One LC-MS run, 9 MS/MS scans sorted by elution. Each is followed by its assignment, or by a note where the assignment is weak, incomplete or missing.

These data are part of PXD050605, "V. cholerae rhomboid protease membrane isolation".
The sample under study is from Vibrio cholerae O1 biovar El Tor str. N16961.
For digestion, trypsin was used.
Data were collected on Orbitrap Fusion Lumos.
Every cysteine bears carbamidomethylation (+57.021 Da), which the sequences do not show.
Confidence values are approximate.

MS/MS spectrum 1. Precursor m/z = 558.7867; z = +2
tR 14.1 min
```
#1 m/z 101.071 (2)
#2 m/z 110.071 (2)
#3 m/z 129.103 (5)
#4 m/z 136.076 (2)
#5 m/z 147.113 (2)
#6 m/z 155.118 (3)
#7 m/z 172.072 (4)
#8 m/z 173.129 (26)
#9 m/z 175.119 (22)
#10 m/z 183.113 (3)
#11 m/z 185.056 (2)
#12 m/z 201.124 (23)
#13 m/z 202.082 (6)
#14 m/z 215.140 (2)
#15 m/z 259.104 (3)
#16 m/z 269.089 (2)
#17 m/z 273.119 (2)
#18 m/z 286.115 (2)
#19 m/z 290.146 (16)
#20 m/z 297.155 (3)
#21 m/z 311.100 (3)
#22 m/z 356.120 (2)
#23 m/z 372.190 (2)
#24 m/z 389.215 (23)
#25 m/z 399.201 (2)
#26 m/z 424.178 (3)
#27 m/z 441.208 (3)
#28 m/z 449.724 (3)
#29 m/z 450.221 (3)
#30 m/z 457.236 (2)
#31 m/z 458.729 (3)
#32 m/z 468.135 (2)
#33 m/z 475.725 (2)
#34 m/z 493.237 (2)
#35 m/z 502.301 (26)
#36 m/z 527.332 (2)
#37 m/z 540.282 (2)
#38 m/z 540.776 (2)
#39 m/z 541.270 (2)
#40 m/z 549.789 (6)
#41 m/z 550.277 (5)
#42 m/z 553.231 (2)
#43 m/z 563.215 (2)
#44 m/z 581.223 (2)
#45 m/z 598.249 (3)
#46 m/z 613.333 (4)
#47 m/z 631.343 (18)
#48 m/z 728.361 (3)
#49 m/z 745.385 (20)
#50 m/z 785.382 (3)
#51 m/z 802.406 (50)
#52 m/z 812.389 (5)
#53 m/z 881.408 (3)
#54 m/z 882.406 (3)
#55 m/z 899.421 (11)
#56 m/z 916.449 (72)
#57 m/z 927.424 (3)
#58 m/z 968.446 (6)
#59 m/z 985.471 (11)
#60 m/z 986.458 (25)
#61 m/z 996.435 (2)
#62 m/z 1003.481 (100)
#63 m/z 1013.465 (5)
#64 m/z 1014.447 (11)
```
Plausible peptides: {"ISNGNELVDR": 0.99}
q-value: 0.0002
Peak assignments: 172.072 = int NG | 173.129 = a2 | 175.119 = y1 | 183.113 = b2-H2O | 201.124 = b2 | 202.082 = int SN | 259.104 = int SNG | 273.119 = y2-NH3 | 286.115 = int NGN | 290.146 = y2 | 297.155 = b3-H2O | 372.190 = b4 | 389.215 = y3 | 449.724 = y8-H2O²⁺ | 458.729 = y8²⁺ | 493.237 = y9-H2O²⁺ | 502.301 = y4 | 550.277 = p-NH3²⁺ | 598.249 = b6-NH3 | 613.333 = y5-H2O | 631.343 = y5 | 728.361 = b7 | 745.385 = y6 | 785.382 = y7-NH3 | 802.406 = y7 | 899.421 = y8-NH3 | 916.449 = y8 | 985.471 = y9-H2O | 986.458 = y9-NH3 | 1003.481 = y9

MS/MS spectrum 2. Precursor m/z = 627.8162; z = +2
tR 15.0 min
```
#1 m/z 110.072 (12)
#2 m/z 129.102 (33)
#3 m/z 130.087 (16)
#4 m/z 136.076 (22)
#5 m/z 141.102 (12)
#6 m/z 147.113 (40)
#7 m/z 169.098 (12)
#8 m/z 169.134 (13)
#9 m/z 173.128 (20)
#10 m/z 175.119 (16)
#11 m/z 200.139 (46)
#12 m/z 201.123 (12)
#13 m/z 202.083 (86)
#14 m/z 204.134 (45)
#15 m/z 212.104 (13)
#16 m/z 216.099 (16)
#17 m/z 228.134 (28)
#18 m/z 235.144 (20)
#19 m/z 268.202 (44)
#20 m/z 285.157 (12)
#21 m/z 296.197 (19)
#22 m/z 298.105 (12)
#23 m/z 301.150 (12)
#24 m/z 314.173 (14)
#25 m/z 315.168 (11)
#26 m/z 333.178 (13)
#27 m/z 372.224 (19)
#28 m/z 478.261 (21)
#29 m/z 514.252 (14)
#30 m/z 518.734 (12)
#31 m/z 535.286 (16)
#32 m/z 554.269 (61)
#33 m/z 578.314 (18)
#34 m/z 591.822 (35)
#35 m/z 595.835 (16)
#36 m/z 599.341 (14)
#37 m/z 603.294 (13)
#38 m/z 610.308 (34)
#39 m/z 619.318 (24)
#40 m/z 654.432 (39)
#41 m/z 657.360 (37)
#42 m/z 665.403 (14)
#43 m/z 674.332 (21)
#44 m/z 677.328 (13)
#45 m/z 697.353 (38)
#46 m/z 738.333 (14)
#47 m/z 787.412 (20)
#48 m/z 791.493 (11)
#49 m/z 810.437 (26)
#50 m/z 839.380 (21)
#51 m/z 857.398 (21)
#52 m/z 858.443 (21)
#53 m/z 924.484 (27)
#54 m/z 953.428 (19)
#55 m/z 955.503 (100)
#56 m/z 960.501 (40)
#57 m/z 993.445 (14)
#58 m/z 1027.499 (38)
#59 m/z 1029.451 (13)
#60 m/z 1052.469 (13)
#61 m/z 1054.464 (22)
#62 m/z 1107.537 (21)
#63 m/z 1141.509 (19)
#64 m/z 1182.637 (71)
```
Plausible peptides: {"NIGICAHVDAGK": 0.98}
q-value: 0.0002
Peak assignments: 110.072 = H immonium | 129.102 = y1-H2O | 130.087 = y1-NH3 | 147.113 = y1 | 200.139 = a2 | 204.134 = y2 | 228.134 = b2 | 285.157 = b3 | 514.252 = y10²⁺ | 697.353 = y7 | 839.380 = y8-H2O | 857.398 = y8 | 1027.499 = y10
Probable co-eluting peptide: SNVPALAACPQK (2+, m/z 628.32): 202.083 = b2 | 301.150 = b3 | 372.224 = y3 | 603.294 = y5 | 674.332 = y6 | 787.412 = y7 | 955.503 = y9

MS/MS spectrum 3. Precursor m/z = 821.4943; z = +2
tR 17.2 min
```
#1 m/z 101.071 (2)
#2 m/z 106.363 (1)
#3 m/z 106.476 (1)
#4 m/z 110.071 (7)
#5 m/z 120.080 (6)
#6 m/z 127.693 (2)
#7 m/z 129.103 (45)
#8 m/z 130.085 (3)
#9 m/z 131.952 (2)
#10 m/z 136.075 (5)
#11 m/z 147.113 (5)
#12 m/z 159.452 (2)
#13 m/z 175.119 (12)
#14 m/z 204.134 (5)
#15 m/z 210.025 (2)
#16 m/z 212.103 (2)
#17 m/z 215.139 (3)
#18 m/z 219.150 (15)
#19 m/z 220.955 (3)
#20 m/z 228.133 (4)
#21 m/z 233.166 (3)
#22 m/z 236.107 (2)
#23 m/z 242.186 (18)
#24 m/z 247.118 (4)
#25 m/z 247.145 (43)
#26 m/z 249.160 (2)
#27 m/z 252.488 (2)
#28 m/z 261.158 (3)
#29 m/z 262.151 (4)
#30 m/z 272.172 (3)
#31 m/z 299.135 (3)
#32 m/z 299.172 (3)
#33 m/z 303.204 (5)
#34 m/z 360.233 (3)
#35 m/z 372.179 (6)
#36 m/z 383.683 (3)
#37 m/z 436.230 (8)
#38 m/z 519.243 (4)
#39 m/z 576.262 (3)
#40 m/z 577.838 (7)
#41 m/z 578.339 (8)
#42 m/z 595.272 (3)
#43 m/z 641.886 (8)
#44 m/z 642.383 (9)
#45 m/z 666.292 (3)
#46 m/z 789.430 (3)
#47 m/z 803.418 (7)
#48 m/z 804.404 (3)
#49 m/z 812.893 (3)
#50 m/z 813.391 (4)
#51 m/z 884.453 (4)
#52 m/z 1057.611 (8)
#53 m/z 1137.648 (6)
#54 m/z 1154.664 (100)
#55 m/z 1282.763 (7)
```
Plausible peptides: {"VFIKPGSGNIVINKR": 0.90}
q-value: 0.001
Peak assignments: 120.080 = F immonium | 175.119 = y1 | 219.150 = a2 | 228.133 = int NI | 233.166 = int FI-CO | 242.186 = int IK | 247.145 = b2 | 261.158 = int FI | 299.135 = int PGSG | 360.233 = b3 | 577.838 = y11²⁺ | 578.339 = y11²⁺ 13C | 641.886 = y12²⁺ | 642.383 = y12²⁺ 13C | 1057.611 = y10 | 1137.648 = y11-NH3 | 1154.664 = y11 | 1282.763 = y12

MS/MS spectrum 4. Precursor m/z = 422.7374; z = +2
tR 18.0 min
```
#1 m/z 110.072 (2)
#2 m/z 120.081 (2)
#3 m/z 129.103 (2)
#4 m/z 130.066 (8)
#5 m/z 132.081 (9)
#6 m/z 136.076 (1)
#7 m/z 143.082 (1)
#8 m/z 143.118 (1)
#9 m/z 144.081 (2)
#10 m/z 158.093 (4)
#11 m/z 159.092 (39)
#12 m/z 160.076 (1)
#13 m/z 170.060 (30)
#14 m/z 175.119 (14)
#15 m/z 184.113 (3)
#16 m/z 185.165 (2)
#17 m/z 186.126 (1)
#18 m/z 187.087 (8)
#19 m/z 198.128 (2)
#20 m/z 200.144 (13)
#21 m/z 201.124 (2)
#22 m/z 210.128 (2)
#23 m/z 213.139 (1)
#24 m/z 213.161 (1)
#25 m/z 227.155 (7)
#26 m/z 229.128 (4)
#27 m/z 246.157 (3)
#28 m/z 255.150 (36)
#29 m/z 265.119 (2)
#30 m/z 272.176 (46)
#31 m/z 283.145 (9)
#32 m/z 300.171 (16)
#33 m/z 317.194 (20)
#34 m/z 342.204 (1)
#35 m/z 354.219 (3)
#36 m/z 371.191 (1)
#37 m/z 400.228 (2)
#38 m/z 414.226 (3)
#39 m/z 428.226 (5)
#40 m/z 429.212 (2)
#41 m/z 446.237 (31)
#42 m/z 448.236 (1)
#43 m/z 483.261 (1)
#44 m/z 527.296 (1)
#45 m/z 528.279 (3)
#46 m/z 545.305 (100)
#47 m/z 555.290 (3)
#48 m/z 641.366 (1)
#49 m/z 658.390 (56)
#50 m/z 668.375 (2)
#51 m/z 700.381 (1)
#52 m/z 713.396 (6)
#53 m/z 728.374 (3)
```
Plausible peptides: {"WLVEAAR": 0.99}
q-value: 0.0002
Peak assignments: 143.082 = int AA | 158.093 = y1-NH3 | 159.092 = W immonium | 175.119 = y1 | 185.165 = int LV-CO | 213.161 = int LV | 229.128 = y2-NH3 | 246.157 = y2 | 272.176 = a2 | 300.171 = b2 | 317.194 = y3 | 342.204 = int LVE | 371.191 = int VEAA | 414.226 = p-NH3²⁺ | 428.226 = y4-H2O | 429.212 = y4-NH3 | 446.237 = y4 | 527.296 = y5-H2O | 528.279 = b4 | 545.305 = y5 | 641.366 = y6-NH3 | 658.390 = y6

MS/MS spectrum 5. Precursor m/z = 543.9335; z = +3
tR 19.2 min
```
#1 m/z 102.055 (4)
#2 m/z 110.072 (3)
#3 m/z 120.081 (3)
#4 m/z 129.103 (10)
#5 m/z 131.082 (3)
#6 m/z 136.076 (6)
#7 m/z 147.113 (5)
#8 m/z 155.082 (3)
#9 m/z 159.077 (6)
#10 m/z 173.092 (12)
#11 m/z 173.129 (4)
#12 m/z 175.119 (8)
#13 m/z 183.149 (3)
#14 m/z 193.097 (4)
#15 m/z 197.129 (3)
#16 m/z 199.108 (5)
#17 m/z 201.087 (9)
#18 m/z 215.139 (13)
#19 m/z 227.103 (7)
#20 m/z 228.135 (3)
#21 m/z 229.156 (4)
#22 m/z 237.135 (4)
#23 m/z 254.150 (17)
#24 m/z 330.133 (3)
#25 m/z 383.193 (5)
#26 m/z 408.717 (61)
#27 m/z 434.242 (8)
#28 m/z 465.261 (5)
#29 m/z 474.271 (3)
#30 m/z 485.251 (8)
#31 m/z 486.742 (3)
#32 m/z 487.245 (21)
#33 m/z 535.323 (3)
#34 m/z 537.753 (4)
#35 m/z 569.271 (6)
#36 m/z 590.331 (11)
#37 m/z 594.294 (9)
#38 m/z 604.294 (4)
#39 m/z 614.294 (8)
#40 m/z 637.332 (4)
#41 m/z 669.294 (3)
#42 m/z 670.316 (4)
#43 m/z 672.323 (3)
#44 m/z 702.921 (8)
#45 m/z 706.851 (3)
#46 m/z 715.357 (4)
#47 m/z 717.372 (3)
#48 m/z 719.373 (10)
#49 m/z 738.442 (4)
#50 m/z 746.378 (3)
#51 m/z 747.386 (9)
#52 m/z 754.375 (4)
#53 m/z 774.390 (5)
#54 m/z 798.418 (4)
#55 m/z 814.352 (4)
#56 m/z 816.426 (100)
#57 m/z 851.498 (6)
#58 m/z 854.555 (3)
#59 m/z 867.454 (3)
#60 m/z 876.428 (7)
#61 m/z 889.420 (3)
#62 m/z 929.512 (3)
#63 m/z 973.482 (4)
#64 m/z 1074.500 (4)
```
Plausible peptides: {"AEEILNADHYGLER": 0.99}
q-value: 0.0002
Peak assignments: 102.055 = E immonium | 110.072 = H immonium | 136.076 = Y immonium | 173.092 = a2 | 175.119 = y1 | 201.087 = b2 | 330.133 = b3 | 474.271 = y4 | 537.753 = y9²⁺ | 594.294 = y10²⁺ | 637.332 = y5 | 706.851 = y12-NH3²⁺ | 715.357 = y12²⁺ | 774.390 = y6 | 889.420 = y7 | 1074.500 = y9
Probable co-eluting peptide: ASIPEGVWTK (2+, m/z 544.29): 147.113 = y1 | 159.077 = b2 | 434.242 = y3 | 590.331 = y5 | 719.373 = y6 | 816.426 = y7 | 929.512 = y8

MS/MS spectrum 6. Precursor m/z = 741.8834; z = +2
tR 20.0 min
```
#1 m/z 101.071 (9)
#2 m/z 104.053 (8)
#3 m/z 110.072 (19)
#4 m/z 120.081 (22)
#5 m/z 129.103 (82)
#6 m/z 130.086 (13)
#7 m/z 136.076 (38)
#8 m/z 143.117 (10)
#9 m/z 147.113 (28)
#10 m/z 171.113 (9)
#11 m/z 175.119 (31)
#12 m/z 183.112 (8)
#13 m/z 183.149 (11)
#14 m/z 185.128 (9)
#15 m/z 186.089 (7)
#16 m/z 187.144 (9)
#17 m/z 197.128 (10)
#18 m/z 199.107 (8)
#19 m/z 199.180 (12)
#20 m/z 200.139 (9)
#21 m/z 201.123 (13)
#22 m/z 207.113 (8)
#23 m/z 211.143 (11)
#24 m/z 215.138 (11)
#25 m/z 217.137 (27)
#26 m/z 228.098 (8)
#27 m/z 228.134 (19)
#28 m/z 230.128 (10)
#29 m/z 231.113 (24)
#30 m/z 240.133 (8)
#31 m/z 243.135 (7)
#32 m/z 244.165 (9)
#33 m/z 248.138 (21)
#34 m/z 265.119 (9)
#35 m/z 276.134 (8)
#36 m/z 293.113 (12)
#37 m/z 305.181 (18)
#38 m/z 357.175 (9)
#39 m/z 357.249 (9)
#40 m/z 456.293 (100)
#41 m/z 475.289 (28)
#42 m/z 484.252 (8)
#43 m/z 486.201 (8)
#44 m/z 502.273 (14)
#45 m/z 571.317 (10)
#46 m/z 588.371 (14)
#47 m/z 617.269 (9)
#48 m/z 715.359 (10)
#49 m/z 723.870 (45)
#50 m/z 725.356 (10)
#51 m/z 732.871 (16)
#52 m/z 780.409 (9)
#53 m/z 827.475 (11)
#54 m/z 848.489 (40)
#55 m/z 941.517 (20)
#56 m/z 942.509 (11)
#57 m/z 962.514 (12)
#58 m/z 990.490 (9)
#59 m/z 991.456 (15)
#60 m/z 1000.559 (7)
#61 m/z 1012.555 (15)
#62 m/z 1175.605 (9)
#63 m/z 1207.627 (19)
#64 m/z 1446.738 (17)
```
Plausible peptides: {"QFSGTNPYIGIGTK": 0.99}
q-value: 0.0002
Peak assignments: 101.071 = a1 | 120.081 = F immonium | 129.103 = y1-H2O | 130.086 = y1-NH3 | 136.076 = Y immonium | 147.113 = y1 | 228.134 = int GIG | 248.138 = a2 | 276.134 = b2 | 305.181 = y3 | 475.289 = y5 | 588.371 = y6 | 617.269 = b6-H2O | 732.871 = p-H2O²⁺ | 848.489 = y8 | 991.456 = b9-NH3 | 1207.627 = y12

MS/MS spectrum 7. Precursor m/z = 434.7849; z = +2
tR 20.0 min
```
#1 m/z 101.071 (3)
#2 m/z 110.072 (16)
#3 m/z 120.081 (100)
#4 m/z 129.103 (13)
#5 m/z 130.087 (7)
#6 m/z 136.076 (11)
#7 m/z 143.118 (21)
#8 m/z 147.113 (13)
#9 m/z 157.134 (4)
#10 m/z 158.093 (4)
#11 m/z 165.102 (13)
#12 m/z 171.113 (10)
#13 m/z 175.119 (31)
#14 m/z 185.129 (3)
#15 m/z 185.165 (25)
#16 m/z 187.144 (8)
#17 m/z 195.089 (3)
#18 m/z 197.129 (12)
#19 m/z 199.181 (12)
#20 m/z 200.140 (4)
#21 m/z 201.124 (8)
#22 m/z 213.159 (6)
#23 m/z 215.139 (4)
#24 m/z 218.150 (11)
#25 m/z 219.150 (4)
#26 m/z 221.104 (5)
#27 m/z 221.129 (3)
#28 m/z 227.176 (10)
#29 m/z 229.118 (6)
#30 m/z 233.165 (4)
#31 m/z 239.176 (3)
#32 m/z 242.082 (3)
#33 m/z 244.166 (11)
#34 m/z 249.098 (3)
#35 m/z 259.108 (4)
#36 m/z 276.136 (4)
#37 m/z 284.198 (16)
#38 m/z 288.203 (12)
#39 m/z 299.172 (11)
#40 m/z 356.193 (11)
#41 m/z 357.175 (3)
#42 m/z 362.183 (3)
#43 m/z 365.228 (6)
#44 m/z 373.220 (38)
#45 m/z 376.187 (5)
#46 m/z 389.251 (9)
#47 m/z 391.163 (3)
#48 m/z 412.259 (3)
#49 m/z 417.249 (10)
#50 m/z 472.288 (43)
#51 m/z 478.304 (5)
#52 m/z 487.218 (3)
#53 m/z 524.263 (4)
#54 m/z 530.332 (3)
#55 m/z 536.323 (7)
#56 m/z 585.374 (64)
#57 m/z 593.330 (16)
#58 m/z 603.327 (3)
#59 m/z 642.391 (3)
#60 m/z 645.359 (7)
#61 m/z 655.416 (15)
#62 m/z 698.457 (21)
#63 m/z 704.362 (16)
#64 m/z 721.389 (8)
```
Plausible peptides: {"GLILVPTR": 0.98}
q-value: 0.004
Peak assignments: 143.118 = a2 | 158.093 = y1-NH3 | 171.113 = b2 | 175.119 = y1 | 284.198 = b3 | 356.193 = y3-NH3 | 373.220 = y3 | 472.288 = y4 | 585.374 = y5 | 698.457 = y6

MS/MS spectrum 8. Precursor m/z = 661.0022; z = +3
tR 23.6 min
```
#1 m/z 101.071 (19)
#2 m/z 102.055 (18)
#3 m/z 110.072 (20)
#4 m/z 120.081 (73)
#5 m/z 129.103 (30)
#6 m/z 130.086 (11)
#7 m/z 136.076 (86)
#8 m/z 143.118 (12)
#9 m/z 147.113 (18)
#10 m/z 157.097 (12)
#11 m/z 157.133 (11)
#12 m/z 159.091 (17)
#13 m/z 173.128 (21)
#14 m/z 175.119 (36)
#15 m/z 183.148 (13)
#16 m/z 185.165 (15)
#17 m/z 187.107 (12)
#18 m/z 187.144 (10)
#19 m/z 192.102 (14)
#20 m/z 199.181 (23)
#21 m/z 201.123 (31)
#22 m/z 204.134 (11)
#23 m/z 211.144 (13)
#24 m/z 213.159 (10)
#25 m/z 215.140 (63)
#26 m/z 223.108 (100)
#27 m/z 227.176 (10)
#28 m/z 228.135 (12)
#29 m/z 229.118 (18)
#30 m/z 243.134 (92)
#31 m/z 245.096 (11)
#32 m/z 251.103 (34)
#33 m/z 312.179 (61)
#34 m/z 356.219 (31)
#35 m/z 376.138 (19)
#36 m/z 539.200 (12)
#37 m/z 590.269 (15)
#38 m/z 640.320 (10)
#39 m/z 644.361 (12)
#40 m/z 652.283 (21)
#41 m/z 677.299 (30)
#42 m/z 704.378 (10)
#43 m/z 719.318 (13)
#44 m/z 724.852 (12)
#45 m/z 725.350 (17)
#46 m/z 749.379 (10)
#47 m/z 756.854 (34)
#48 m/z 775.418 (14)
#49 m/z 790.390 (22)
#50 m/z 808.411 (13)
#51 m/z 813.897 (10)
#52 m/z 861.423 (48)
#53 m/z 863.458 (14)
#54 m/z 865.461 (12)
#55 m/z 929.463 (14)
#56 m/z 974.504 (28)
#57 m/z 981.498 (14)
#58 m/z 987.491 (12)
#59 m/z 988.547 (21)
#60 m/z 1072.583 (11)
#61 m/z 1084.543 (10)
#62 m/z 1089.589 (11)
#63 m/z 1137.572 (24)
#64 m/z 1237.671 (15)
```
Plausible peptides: {"IEILPM[+15.9949]MYLALSYDHR": 0.50, "IEILPMM[+15.9949]YLALSYDHR": 0.45}
Peak assignments (top candidate): 102.055 = E immonium | 110.072 = H immonium | 136.076 = Y immonium | 173.128 = int LS-CO | 175.119 = y1 | 183.148 = int LP-CO | 199.181 = int IL-CO | 201.123 = int LS | 211.144 = int LP | 215.140 = a2 | 223.108 = int SY-CO | 227.176 = int IL | 243.134 = b2 | 245.096 = int PM[+15.9949] | 251.103 = int SY | 312.179 = y2 | 356.219 = b3 | 376.138 = int PM[+15.9949]M | 539.200 = int PM[+15.9949]MY | 590.269 = y4 | 652.283 = int PM[+15.9949]MYL | 677.299 = y5 | 724.852 = y12-CH4SO²⁺ | 725.350 = y12-CH4SO²⁺ 13C | 756.854 = y12²⁺ | 790.390 = y6 | 861.423 = y7 | 974.504 = y8 | 1137.572 = y9

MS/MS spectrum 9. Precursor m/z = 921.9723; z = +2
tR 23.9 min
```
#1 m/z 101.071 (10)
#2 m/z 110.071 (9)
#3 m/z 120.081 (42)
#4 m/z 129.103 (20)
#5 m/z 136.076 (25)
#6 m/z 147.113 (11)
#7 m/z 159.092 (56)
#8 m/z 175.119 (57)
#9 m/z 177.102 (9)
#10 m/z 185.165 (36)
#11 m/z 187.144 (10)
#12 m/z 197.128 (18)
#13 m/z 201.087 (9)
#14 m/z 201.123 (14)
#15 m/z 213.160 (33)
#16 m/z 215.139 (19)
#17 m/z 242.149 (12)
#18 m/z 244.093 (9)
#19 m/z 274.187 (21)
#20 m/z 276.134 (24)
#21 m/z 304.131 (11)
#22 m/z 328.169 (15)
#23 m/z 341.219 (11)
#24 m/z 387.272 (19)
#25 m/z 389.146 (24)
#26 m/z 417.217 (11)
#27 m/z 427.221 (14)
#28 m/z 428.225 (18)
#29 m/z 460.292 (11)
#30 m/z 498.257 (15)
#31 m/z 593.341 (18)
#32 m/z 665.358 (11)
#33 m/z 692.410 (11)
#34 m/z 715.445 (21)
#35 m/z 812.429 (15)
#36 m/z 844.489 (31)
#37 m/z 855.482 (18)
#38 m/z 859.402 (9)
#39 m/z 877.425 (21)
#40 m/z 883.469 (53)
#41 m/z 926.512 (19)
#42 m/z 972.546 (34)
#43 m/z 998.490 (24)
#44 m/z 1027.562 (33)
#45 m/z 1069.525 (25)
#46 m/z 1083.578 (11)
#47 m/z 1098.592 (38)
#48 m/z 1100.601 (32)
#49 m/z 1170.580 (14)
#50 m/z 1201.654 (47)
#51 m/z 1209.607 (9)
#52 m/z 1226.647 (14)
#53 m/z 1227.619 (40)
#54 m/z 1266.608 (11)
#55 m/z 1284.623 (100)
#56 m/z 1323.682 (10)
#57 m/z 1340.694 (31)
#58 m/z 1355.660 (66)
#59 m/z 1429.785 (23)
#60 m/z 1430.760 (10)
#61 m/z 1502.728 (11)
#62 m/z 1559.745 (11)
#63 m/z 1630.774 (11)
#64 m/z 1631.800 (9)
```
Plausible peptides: {"VLAGFAGGTADAFTLFER": 0.99}
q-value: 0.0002
Peak assignments: 120.081 = F immonium | 175.119 = y1 | 185.165 = a2 | 213.160 = b2 | 242.149 = int LAG | 276.134 = int AGF | 341.219 = b4 | 665.358 = y5 | 812.429 = y6 | 883.469 = y7 | 998.490 = y8 | 1069.525 = y9 | 1170.580 = y10 | 1266.608 = y12-H2O | 1284.623 = y12 | 1355.660 = y13 | 1502.728 = y14 | 1559.745 = y15 | 1630.774 = y16
Probable co-eluting peptide: ITMAVAGFGDEEIDITQQENTLIVR (3+, m/z 921.80): 215.139 = b2 | 274.187 = y2 | 387.272 = y3 | 417.217 = b4 | 715.445 = y6 | 844.489 = y7 | 972.546 = y8 | 1100.601 = y9 | 1201.654 = y10